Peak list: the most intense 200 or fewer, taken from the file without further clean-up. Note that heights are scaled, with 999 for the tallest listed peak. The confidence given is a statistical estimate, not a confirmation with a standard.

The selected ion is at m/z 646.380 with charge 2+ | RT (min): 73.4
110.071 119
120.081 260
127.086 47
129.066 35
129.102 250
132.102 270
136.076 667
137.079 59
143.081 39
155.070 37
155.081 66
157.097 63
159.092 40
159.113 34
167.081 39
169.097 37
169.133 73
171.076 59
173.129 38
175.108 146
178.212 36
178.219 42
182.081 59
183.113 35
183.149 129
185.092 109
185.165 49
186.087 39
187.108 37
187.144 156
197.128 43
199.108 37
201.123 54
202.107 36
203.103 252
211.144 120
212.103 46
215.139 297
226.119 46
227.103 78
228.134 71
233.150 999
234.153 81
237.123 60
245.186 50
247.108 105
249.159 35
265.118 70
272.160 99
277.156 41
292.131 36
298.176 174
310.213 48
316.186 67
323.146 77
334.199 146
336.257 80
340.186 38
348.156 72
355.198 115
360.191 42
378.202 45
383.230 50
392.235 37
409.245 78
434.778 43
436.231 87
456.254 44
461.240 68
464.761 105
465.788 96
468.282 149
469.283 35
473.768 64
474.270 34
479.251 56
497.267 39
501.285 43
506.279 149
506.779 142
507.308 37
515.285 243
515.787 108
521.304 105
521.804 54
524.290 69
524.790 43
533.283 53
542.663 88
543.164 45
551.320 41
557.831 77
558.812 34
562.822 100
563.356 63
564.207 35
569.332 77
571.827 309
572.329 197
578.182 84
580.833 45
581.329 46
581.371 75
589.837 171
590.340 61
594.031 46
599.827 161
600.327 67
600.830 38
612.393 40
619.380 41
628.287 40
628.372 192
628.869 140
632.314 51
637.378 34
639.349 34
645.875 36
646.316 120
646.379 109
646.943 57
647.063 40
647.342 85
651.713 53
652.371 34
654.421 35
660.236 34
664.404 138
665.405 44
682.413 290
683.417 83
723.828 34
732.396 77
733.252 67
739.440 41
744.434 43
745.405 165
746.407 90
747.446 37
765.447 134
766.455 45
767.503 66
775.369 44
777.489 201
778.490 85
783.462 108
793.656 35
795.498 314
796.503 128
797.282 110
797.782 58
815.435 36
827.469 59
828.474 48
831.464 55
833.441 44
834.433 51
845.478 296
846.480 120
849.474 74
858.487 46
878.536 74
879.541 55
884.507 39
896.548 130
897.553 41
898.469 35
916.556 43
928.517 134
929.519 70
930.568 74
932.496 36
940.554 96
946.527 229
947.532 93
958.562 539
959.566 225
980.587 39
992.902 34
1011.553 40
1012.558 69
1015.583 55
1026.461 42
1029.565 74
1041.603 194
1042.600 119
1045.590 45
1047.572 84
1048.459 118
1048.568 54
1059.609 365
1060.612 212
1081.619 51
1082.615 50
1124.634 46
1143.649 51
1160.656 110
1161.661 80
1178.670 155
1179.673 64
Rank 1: LPEKLTIYTTL
Est. probability: 99%
Formula: C61H102N12O18; Calculated mass: 1290.7435 Da; Share of listed intensity explained: 49%; Cleavages seen: 10 of 10; From protein: Nuclear cap-binding protein subunit 1 (NCBP1, Q09161); Position in protein: 79-89; Species: Homo sapiens
Marked peaks:
y1	132.102
imm Y	136.076
imm Y iso1	137.079
int. TT-CO	175.108
a2	183.149
int. TT-H2O	185.092
int. PE-CO	199.108
int. TT	203.103
b2	211.144
y2-H2O	215.139
int. PE	227.103
y2	233.150
y2 iso1	234.153
int. YT-CO	237.123
int. YT-H2O	247.108
int. IY-CO	249.159
int. YT	265.118
int. IY	277.156
y3-H2O	316.186
y3	334.199
b3	340.186
int. PEK	355.198
int. TIY-H2O	360.191
int. TIY	378.202
b4	468.282
b4 iso1	469.283
y4-H2O	479.251
b9-H2O++	521.304
b9-H2O++ iso1	521.804
b5-H2O	563.356
int. PEKLT	569.332
b10-H2O++	571.827
b10-H2O++ iso1	572.329
b10++	580.833
y10-NH3++	581.329
b5	581.371
y10++	589.837
y10++ iso1	590.340
prec-H2O++	637.378
prec++	646.379
a6	654.421
b6-H2O	664.404
b6-H2O iso1	665.405
b6	682.413
b6 iso1	683.417
a7	767.503
b7-H2O	777.489
b7-H2O iso1	778.490
b7	795.498
b7 iso1	796.503
a8	930.568
b8-H2O	940.554
b8	958.562
b8 iso1	959.566
b9-H2O	1041.603
b9-H2O iso1	1042.600
b9	1059.609
b9 iso1	1060.612
y9	1081.619
y9 iso1	1082.615
b10	1160.656
b10 iso1	1161.661
y10	1178.670
y10 iso1	1179.673

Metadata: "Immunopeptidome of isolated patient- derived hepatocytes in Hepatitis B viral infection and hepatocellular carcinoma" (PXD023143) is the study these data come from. The sample was prepared from Homo sapiens. Sample conditions: extract: HLA-I bound peptides (immunoprecipitation). Digestion protocol: none (no protease). For these measurements the instrument was Orbitrap Fusion Lumos and fragmentation was done by HCD.